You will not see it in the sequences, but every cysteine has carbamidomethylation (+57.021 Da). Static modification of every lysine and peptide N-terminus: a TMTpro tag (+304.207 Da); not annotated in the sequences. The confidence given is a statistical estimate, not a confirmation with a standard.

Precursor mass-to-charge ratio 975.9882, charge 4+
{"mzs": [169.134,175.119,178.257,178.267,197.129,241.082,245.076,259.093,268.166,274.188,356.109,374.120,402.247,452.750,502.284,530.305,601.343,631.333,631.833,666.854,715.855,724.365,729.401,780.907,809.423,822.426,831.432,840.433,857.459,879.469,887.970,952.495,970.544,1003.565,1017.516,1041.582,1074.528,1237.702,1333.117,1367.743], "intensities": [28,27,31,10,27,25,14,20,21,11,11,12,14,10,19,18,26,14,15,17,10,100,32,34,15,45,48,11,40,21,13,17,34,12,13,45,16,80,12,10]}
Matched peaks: 169.13 (int. PV-CO) | 175.12 (y1) | 197.13 (int. PV) | 241.08 (int. EE-H2O) | 245.08 (int. ED) | 259.09 (int. EE) | 268.17 (int. PVA) | 274.19 (y2) | 356.11 (int. EED-H2O) | 374.12 (int. EED) | 402.25 (y3) | 452.75 (b6++) | 502.28 (b7++) | 530.31 (y4) | 601.34 (y5) | 631.33 (b10++) | 631.83 (b10++ M+1) | 666.85 (b11++) | 715.86 (b12-NH3++) | 724.37 (b12++) | 729.40 (y6) | 780.91 (b13++) | 822.43 (b14-H2O++) | 831.43 (b14++) | 840.43 (y7-NH3) | 857.46 (y7) | 879.47 (b15-NH3++) | 887.97 (b15++) | 952.50 (b16++) | 970.54 (y8) | 1003.57 (b7) | 1041.58 (y9) | 1074.53 (b18++) | 1237.70 (y11)
Putative peptide: RGNNSAVGSNADLTIEEDEEEEPVALQQAQQVR - 99%
Modified residues: only the fixed ones; Chemical formula: C154[13C]7H263N47[15N]2O63; Calculated mass: 3899.9058 Da; Mass error: +4.6 ppm; Intensity explained: 91%; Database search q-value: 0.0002; Source protein: Caveolae-associated protein 2 (Cavin2, Q63918); Protein's organism: Mus musculus; Measured neutral mass: 3899.924 Da; Order taken from the database: R1-A6, G8-N10, E17-D18, P23-V24

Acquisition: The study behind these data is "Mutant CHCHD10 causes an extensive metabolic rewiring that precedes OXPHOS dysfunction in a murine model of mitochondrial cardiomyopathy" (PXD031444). Organism of origin: Mus musculus. The digest was prepared with trypsin. Instrument: Orbitrap Fusion Lumos, HCD.